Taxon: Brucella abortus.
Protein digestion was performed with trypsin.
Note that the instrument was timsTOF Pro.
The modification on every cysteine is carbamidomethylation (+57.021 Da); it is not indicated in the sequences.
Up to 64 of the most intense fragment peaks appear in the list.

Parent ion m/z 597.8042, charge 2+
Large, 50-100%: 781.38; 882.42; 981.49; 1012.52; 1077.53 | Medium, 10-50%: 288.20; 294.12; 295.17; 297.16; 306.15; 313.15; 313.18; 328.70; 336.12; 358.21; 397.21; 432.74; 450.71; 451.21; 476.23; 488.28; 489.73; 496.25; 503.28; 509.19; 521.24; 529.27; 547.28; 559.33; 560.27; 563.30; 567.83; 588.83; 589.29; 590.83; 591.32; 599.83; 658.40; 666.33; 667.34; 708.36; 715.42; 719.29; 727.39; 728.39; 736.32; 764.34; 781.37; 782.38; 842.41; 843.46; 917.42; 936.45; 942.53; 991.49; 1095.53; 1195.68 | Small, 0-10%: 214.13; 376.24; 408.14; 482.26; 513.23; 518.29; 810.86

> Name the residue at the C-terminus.
Lysine, symbol K.

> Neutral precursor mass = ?
1193.594 Da, obtained as 2 × (m/z − 1.00728).

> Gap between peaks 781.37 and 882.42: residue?
For a gap of 101.05, the match is threonine (T), with residue mass 101.05.

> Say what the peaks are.
- y(4), 503.28
- y(6), 781.37
- y(7), 882.42
- y(8), 981.49
- y(9), 1095.53
- b(5), 529.27
- y(6)-NH3, 764.34
- y(9)-H2O, 1077.53
- b(3)-H2O, 295.17
- b(4)-NH3, 397.21
- precursor-NH3++, 589.29
- internal DYE, 408.14
- internal TDYE, 509.19

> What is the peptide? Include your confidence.
VNVTDYEQVK (near certain)

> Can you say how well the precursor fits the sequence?
Error +0.9 ppm vs. calculated m/z 597.8037.

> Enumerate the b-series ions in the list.
b5.

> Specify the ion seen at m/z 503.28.
m/z 503.28 corresponds to y(4), i.e. the last 4 residues (EQVK), charge 1+.

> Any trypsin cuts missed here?
The peptide contains none.